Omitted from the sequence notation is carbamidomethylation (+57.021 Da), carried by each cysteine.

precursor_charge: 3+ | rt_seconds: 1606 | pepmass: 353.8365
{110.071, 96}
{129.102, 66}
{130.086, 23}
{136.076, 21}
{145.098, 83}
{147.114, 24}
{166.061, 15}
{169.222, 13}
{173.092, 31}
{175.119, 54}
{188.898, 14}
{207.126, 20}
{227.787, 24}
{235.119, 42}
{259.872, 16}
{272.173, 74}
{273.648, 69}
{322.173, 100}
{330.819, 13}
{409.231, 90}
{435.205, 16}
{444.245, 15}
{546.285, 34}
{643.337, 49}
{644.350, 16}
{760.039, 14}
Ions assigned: 175.12 y1 +R; 272.17 y2 +P; 409.23 y3 +H; 546.29 y4 +H; 273.65 y4(2+); 643.34 y5 +P; 322.17 y5(2+); 173.09 b2 +TA; 435.21 y7-H2O(2+); 145.10 a2; 207.13 internal PH-CO; 235.12 internal PH; 110.07 imm(H)
Best hit: TAEDPHHPR [0.99]
Molecular formula: C44H66N16O15
Calculated monoisotopic mass: 1058.4894 Da
Intensity explained: 73%
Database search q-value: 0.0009
Protein: HSPB1-associated protein 1 (Hspbap1, Q8BK58)
Species: Mus musculus

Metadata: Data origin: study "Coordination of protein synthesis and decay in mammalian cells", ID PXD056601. The specimen is from Mus musculus. Digestion of the proteins employed trypsin. Setup: Orbitrap Exploris 480, HCD.